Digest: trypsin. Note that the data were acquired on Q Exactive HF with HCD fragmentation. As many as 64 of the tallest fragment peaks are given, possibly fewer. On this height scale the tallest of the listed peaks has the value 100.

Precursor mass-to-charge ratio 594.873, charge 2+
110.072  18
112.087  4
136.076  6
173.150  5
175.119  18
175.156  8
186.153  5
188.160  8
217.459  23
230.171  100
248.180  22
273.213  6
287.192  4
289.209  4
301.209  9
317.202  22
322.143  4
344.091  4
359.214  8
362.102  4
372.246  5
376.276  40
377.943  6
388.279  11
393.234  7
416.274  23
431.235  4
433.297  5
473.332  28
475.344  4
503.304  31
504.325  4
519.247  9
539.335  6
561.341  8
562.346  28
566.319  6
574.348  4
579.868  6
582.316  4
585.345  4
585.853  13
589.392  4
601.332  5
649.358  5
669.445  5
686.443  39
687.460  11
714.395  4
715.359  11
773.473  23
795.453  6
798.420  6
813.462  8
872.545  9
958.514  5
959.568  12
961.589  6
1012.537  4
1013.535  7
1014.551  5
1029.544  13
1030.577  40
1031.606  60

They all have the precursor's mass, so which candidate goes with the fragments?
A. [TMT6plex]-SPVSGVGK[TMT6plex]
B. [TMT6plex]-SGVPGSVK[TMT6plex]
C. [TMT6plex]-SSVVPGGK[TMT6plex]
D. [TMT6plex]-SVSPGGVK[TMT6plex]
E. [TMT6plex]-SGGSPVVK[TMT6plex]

Answer: D, [TMT6plex]-SVSPGGVK[TMT6plex]. Matched b and y fragment ions: 6 for A, 6 for B, 7 for C, 11 for D and 6 for E.

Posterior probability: 99%
Annotation:
230.171 intact tag
289.209 a1
317.202 b1
376.276 y1
388.279 a2
416.274 b2
475.344 y2
503.304 b3
589.392 y4
686.443 y5
714.395 b6
773.473 y6
795.453 b7-H2O
813.462 b7
872.545 y7